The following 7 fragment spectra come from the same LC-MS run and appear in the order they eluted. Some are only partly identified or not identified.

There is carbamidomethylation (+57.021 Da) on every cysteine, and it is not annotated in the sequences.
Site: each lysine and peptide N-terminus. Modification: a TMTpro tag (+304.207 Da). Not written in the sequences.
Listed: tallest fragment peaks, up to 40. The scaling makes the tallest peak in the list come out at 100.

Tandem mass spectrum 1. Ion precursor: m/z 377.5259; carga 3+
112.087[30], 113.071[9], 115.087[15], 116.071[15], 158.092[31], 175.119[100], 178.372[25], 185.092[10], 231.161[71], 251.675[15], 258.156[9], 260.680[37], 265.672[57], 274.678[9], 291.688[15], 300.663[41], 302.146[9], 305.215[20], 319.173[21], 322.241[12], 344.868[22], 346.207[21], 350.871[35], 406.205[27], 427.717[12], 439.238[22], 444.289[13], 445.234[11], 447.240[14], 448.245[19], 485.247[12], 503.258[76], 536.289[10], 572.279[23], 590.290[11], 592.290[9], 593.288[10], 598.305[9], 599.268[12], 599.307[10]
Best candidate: RS(ph)PSGSR
Confidence in the match: 0.95
Fragment matches: 112.087 is imm(R-NH3), 158.092 is y1-NH3, 175.119 is y1, 185.092 is internal-PS, 231.161 is b1++, 265.672 is b2-H3PO4++, 302.146 is y3-NH3, 305.215 is intact tag, 319.173 is y3, 344.868 is precursor-H3PO4+++, 406.205 is y4, 485.247 is y5-H2O, 503.258 is y5, 572.279 is y6-H3PO4

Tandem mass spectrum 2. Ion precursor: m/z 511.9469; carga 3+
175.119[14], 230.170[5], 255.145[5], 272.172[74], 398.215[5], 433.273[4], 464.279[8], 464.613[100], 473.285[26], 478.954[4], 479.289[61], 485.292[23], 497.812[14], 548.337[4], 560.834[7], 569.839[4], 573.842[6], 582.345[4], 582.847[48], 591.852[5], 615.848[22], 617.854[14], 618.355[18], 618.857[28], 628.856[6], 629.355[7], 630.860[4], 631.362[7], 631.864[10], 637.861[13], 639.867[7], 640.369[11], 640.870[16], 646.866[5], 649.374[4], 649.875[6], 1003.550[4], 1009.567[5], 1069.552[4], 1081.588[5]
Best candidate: QKETS(ph)PR
Confidence in the match: 0.85
Fragment matches: 175.119 is y1, 255.145 is y2-NH3, 272.172 is y2, 433.273 is b1, 479.289 is precursor-H3PO4+++, 497.812 is b3++, 548.337 is b4++, 582.847 is b5-H3PO4++

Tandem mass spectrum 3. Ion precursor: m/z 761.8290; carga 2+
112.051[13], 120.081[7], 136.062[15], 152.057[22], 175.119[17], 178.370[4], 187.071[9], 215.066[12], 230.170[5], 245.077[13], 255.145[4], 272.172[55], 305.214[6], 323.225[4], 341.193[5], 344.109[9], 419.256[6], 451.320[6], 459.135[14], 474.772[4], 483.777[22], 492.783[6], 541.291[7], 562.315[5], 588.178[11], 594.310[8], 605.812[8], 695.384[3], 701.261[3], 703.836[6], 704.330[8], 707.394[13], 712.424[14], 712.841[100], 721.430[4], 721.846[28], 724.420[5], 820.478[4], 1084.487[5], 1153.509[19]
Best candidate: unknown

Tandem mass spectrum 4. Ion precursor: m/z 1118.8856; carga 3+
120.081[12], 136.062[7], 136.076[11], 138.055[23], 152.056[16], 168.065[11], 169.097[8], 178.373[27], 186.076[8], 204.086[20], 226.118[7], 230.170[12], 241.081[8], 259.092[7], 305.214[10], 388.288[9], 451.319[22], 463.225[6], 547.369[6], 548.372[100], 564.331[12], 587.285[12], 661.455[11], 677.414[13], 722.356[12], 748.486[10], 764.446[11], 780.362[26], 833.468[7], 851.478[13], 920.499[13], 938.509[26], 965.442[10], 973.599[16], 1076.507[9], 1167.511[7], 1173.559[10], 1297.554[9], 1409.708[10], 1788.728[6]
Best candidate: TASISSSPSEGTPAVGSYGCT(ph)PQSLPK
Confidence in the match: 0.50
Alternatives: TASISSSPSEGTPAVGS(ph)YGCTPQSLPK (prob. 0.25); TASISSSPSEGTPAVGSY(ph)GCTPQSLPK (prob. 0.05)
Fragment matches for the first candidate: 136.076 is imm(Y), 169.097 is internal-PA, 226.118 is internal-PQ, 305.214 is intact tag, 451.319 is y1, 548.372 is y2, 564.331 is b3, 661.455 is y3, 677.414 is b4, 748.486 is y4, 764.446 is b5, 833.468 is b6-H2O, 851.478 is b6, 920.499 is b7-H2O, 938.509 is b7, 973.599 is y6, 1409.708 is b12

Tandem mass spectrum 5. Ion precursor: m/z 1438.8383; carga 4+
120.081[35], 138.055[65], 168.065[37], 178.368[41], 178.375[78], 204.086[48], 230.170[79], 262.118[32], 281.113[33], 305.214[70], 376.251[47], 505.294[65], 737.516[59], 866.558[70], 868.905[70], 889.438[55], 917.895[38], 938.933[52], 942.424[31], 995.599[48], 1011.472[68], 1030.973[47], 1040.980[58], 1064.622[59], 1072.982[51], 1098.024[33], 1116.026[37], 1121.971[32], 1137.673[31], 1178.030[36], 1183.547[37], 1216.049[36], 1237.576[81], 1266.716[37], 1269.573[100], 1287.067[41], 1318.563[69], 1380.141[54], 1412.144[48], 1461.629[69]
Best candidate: no peptide assigned

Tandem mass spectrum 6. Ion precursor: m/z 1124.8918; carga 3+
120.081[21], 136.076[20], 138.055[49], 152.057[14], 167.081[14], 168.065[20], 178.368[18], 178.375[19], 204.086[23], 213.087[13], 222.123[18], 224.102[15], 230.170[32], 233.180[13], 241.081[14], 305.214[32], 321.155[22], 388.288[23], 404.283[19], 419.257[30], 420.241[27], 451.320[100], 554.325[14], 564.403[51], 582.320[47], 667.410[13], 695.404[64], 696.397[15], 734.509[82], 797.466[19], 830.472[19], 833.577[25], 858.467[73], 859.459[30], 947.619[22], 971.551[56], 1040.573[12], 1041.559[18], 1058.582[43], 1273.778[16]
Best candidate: NYLYLSPSGNTS(ph)PPGS(ph)PTQNVGLLK
Confidence in the match: 0.60
Alternatives: NYLYLSPS(ph)GNTSPPGS(ph)PTQNVGLLK (prob. 0.25); NYLYLSPSGNT(ph)SPPGS(ph)PTQNVGLLK (prob. 0.05)
Fragment matches for the first candidate: 136.076 is imm(Y), 305.214 is intact tag, 419.257 is b1, 451.320 is y1, 554.325 is a2, 564.403 is y2, 582.320 is b2, 667.410 is a3, 695.404 is b3, 734.509 is y4, 797.466 is y13-H3PO4++, 830.472 is a4, 833.577 is y5, 858.467 is b4, 947.619 is y6, 971.551 is b5, 1040.573 is b6-H2O, 1041.559 is b6-NH3, 1058.582 is b6, 1273.778 is y9

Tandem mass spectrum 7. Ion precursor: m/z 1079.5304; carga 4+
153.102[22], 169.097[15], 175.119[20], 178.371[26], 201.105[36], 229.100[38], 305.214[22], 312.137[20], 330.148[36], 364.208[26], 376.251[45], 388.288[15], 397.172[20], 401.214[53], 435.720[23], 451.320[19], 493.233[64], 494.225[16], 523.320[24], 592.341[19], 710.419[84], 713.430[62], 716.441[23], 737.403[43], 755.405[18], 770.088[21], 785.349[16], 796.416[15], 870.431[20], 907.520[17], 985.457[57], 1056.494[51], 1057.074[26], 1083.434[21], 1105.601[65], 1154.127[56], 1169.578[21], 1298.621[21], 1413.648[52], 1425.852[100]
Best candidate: AFS(ph)YDDALEDPAPMTPPPSDMGSIPWKPVIPER
Confidence in the match: 0.99
Fragment matches: 169.097 is internal-PA, 175.119 is y1, 201.105 is internal-PM-CO, 229.100 is internal-PM, 305.214 is intact tag, 312.137 is internal-PMT-H2O, 330.148 is internal-PMT, 376.251 is b1, 397.172 is internal-PPSD, 401.214 is y3, 494.225 is internal-PPPSD, 523.320 is b2, 592.341 is b3-H3PO4, 710.419 is y6, 713.430 is y9++, 716.441 is internal-PWK, 737.403 is y17+++, 755.405 is b4-H3PO4, 870.431 is b5-H3PO4, 907.520 is y13++, 985.457 is b6-H3PO4, 1056.494 is b7-H3PO4, 1057.074 is y16++, 1083.434 is b6, 1105.601 is y17++, 1154.127 is y18++, 1169.578 is b8-H3PO4, 1298.621 is b9-H3PO4, 1413.648 is b10-H3PO4, 1425.852 is y9

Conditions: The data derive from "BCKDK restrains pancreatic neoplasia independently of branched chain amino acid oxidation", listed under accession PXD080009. Sampled organism(s): Mus musculus. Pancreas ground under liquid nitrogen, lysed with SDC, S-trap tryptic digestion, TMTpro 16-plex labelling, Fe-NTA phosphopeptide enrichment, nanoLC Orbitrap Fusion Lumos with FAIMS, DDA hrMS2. Recorded for this sample: material: pancreas tissue; extract: phosphopeptide enrichment (Fe-NTA). Proteins were digested with trypsin. Precursors were fragmented using HCD; instrument: Orbitrap Fusion Lumos.